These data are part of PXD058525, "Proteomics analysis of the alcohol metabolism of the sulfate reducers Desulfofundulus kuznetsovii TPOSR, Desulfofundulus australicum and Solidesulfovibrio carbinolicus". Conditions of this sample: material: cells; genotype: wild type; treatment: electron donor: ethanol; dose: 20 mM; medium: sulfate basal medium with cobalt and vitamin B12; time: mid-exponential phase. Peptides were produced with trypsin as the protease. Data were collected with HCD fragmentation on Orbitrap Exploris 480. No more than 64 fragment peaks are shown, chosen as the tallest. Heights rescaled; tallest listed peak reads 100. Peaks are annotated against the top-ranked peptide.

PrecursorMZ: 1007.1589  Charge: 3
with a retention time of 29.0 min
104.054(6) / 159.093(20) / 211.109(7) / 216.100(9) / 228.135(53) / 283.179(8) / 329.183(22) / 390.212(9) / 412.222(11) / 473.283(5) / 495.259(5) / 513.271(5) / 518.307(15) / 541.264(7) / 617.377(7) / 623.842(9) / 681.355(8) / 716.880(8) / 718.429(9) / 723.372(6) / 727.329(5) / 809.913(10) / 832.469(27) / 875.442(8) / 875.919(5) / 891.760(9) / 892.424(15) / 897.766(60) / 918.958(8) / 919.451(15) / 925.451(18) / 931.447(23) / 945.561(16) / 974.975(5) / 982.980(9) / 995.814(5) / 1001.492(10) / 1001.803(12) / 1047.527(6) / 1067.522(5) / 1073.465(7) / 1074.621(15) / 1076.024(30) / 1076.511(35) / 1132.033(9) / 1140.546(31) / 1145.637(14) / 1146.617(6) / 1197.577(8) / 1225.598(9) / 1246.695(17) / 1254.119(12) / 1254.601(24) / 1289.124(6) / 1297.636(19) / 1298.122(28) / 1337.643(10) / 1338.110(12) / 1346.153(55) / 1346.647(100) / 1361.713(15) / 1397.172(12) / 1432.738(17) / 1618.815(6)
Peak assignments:
| m/z | ion |
|---|---|
| 1346.647 | y25^2 isotope |
| 897.766 | y25^3 |
| 1346.153 | y25^2 |
| 228.135 | b2 |
| 1140.546 | y20^2 |
| 1076.024 | y19^2 |
| 832.469 | y7 |
| 931.447 | y26^3 |
| 329.183 | b3 |
| 159.093 | W immonium |
| 1297.636 | y24^2 |
| 1432.738 | y13 |
| 1246.695 | y11 |
| 945.561 | y8 |
| 1361.713 | y12 |
| 919.451 | y16^2 isotope |
| 518.307 | y4 |
| 1145.637 | y10 |
| 1254.119 | y23^2 |
| 412.222 | int. PSGGI |
| 1001.492 | prec-NH3^3 |
| 809.913 | y14^2 |
| 1337.643 | y25-NH3^2 |
| 718.429 | y6 |
| 390.212 | y3 |
| 623.842 | y11^2 |
| 1225.598 | y22^2 |
| 1132.033 | y20-NH3^2 |
| 982.980 | y17^2 |
| 216.100 | int. NT |
| 716.880 | y13^2 |
| 875.442 | y15^2 |
| 918.958 | y16^2 |
| 681.355 | y12^2 |
| 541.264 | int. PSGGIE |
| 211.109 | b2-NH3 |
| 617.377 | y5 |
| 1047.527 | y18^2 |
| 723.372 | b8-NH3 |
| 1618.815 | y14 |
| 1289.124 | y24-NH3^2 |
| 104.054 | M immonium |
| 495.259 | b5-H2O |
| 473.283 | y8^2 |
| 513.271 | b5 |
| 1067.522 | y19-NH3^2 |
First choice: LNTPSGGIEGEQSMWADTAEINTVKNTR (prob. 0.99)
Mods: none
Explained intensity: 77%
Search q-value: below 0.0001
From protein: Thiamine thiazole synthase (thi4, A0A4P6HJW4)
Neutral mass: 3018.455 Da
Stretches of unproven order: L1-N2, G7-I8, A19-E20, N26-R28